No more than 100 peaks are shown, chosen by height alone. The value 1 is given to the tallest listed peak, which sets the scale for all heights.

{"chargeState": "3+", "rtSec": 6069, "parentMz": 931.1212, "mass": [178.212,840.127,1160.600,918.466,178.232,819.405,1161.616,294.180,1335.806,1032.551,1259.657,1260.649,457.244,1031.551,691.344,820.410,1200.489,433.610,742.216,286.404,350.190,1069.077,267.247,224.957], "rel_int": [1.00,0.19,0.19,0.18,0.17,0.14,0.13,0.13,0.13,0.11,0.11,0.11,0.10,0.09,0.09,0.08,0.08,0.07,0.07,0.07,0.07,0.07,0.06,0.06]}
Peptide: MSK[GG]TVDLQDAEEAVELVQYAYFK
Estimated confidence: 90%
Modifications: a diglycine remnant of ubiquitin on K3
Molecular formula: C124H191N29O42S
Monoisotopic mass: 2790.3422 Da
Precursor error: -0.2 ppm
Explained intensity: 35%
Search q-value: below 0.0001
Protein match: DNA replication licensing factor MCM3 (MCM3, P25205)
Species: Homo sapiens
Stretches of unproven order: M1-A13, Y19-A20, F22-K23
Ions assigned: y2 = 294.180, y3 = 457.244, y5 = 691.344, y6 = 819.405, y6 M+1 = 820.410, y7 = 918.466, y8 = 1031.551, y8 M+1 = 1032.551, y9 = 1160.600, y10 = 1259.657

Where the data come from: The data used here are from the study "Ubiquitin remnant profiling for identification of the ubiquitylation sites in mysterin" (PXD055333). Derived from Homo sapiens. Conditions of this sample: strain: HEK293T; material: cells; genotype: mysterin RING finger mutant (H4014N) overexpression; extract: K-ε-GG ubiquitin remnant peptide enrichment. Cleavage enzyme: trypsin. Note that the data were acquired on Orbitrap Fusion Lumos with HCD fragmentation.